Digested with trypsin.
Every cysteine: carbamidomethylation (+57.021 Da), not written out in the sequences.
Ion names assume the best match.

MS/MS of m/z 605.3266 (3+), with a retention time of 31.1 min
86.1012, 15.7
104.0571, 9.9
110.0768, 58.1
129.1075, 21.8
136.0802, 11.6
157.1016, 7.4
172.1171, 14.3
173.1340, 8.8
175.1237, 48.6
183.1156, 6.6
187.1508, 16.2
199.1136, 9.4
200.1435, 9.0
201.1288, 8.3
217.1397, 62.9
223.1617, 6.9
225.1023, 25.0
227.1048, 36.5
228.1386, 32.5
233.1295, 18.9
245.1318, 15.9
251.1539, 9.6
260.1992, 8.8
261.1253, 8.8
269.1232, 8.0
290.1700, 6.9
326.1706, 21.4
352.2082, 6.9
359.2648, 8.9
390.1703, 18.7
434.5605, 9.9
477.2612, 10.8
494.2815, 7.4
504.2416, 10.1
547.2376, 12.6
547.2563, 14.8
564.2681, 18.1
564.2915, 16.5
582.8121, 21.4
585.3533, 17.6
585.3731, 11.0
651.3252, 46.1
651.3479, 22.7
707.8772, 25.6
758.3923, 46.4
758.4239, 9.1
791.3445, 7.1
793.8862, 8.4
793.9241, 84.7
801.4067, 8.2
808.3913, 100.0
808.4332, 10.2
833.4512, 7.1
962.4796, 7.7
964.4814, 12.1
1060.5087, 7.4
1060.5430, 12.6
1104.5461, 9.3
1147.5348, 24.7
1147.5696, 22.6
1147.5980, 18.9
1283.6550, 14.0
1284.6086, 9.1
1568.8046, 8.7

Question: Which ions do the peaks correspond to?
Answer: 175.1237 = y1 +R; 564.2681 = y4 +PYE; 808.3913 = y6 +PF; 964.4814 = y7 +R; 582.8121 = y9++ +SL; 651.3479 = y10++ +H; 707.8772 = y11++ +I; 758.3923 = y12++ +T; 793.9241 = y13++ +A; 228.1386 = b3 +AGV; 225.1023 = y3-H2O++; 547.2563 = y4-NH3; 791.3445 = y6-NH3; 1060.5430 = y8-NH3; 1147.5980 = y9-NH3; 1283.6550 = y10-H2O; 1284.6086 = y10-NH3; 1568.8046 = y13-H2O; 200.1435 = a3; 233.1295 = int PY-CO; 245.1318 = int PF; 251.1539 = int IH; 261.1253 = int PY; 390.1703 = int PYE; 494.2815 = int HSLR

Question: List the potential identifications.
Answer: AGVATIHSLRPFPYER
Confidence: confident, 99%
Next best: none